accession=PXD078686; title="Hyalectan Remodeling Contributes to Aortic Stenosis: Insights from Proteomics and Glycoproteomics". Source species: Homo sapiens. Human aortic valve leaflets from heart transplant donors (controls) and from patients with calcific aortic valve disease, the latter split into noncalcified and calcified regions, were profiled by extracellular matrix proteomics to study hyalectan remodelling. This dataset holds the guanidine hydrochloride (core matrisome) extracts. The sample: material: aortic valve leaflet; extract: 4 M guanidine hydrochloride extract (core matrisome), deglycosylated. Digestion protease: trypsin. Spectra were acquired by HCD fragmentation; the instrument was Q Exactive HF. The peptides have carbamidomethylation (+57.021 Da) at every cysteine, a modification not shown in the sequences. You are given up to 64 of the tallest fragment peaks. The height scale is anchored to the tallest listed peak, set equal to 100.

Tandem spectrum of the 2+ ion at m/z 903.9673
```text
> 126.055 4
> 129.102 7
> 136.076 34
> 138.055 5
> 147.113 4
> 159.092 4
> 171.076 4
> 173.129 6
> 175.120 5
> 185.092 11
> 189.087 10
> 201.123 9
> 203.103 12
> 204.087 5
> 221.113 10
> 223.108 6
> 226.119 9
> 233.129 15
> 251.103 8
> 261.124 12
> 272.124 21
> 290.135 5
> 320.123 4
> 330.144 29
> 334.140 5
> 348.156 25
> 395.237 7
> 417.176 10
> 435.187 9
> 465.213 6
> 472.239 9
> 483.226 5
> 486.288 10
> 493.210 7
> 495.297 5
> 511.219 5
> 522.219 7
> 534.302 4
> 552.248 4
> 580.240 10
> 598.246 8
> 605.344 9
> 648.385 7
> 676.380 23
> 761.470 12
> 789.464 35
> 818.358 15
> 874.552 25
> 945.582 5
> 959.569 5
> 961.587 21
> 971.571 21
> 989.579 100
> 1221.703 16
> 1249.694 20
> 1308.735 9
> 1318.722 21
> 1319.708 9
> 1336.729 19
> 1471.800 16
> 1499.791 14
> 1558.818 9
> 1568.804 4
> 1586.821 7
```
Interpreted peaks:
- y2, 221.113
- y7, 818.358
- b4, 534.302
- b5, 605.344
- b6, 676.380
- b7, 789.464
- b9, 989.579
- b9 2+, 495.297
- b11, 1249.694
- b12, 1336.729
- b13, 1499.791
- b14, 1586.821
- y2-H2O, 203.103
- y3-H2O, 290.135
- b9-H2O, 971.571
- b9-H2O 2+, 486.288
- b12-H2O, 1318.722
- b12-NH3, 1319.708
- b14-H2O, 1568.804
- a6, 648.385
- a7, 761.470
- a9, 961.587
- a11, 1221.703
- a12, 1308.735
- a13, 1471.800
- internal-ST-H2O, 171.076
- internal-LS-CO, 173.129
- internal-SP, 185.092
- internal-ST, 189.087
- internal-LS, 201.123
- internal-YS-CO, 223.108
- internal-PY-CO, 233.129
- internal-YS, 251.103
- internal-PY, 261.124
- internal-SPY-H2O, 330.144
- internal-SPY, 348.156
- internal-SPYS, 435.187
- internal-PYSY, 511.219
- immonium Y, 136.076
Peptide call: RYTIAALLSPYSYSTT
Assignment confidence: 99%
Competing matches: n/a
Elemental formula: C83H127N19O26
Error: +0.0 ppm
Matched intensity: 76%
Source protein: Transthyretin (TTR, P02766)
Residues: 124-139
Precursor neutral mass: 1805.920 Da
Cleavage: one end was not made by the enzyme
Residues whose order the peaks leave open: R1-I4, L8-S9, P10-Y11